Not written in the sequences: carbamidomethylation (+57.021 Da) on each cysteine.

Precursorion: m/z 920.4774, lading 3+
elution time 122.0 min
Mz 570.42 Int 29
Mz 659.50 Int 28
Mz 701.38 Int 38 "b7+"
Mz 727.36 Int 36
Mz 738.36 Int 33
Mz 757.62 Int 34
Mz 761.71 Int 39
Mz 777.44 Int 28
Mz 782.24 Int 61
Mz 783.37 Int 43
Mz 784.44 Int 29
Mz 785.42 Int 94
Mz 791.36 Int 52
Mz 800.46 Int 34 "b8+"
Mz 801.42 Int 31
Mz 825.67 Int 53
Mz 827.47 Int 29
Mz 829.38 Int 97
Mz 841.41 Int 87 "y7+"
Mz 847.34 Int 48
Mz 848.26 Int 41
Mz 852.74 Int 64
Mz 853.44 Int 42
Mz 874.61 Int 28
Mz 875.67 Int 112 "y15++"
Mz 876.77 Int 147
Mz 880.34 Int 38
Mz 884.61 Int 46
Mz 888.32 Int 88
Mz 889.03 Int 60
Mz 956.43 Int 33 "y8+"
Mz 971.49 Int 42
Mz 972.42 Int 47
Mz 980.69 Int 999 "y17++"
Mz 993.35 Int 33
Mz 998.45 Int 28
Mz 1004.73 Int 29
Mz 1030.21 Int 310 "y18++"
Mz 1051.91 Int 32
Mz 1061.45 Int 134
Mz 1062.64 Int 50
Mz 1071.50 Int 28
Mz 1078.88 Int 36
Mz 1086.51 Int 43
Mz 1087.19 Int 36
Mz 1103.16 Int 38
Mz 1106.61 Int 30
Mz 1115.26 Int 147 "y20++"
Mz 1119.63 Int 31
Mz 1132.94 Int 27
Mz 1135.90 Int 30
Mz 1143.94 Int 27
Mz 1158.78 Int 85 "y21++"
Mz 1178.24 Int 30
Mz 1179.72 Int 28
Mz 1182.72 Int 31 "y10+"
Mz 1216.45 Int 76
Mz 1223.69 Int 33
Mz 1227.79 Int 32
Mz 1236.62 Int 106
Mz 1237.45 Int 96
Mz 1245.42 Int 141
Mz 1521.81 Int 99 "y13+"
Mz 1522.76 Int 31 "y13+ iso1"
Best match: ISQDSGLVPIVEPEILLDGEHDIDR
Confidence: confident
Mass error: +2.8 ppm | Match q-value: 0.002 | Observed mass: 2758.410 Da | Peptide ends: one end was not made by the enzyme | Residues the ladder does not order: I1-D4, G6-L7, P9-I10, V11-E12, P13-I15, G19-R25

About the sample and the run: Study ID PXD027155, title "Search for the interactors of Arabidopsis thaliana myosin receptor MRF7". Sample from Arabidopsis thaliana. Sample conditions: strain: Col-0; material: whole seedlings; genotype: overexpression of GFP-ΔMRF7 (lacking DUF593); treatment: GFP-Trap pull-down; time: 2 weeks; medium: half-strength MS agar; extract: GFP-Trap co-immunoprecipitate, in-gel trypsin digest. Proteins were digested with trypsin. Acquisition: CID on LTQ Orbitrap Velos. Expect fragment mass errors of up to 0.5 m/z.